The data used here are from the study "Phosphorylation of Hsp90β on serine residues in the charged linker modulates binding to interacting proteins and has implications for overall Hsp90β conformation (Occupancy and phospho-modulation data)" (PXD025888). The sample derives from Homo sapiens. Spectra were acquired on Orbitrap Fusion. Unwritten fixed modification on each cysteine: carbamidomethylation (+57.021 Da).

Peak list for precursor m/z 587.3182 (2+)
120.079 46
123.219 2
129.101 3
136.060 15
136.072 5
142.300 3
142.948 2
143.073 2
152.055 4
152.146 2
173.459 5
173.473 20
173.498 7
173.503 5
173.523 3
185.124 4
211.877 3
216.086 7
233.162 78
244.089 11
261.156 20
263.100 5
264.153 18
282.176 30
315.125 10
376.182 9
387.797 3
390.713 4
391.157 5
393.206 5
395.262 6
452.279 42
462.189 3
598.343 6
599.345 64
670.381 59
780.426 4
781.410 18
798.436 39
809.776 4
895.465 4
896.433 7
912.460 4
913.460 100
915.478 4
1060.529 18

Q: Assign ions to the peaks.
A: 185.124 (y1 +R(+10)) | 282.176 (y2 +P) | 395.262 (y3 +L) | 452.279 (y4 +G) | 599.345 (y5 +F) | 670.381 (y6 +A) | 798.436 (y7 +Q) | 913.460 (y8 +D) | 1060.529 (y9 +F) | 261.156 (b2 +LF) | 376.182 (b3 +D) | 781.410 (y7-NH3) | 896.433 (y8-NH3) | 233.162 (a2) | 244.089 (internal DQ) | 263.100 (internal FD) | 315.125 (internal DQA) | 391.157 (internal FDQ) | 462.189 (internal FDQA) | 120.079 (F immonium)

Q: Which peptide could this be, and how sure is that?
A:
1. LFDQAFGLPR(+10) 0.99

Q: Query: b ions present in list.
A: b2 and b3.

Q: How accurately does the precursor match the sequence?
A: Computed m/z 587.3182, giving +0.1 ppm error.

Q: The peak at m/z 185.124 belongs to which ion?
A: m/z 185.124 = y1; the last residue (R), charge 1+.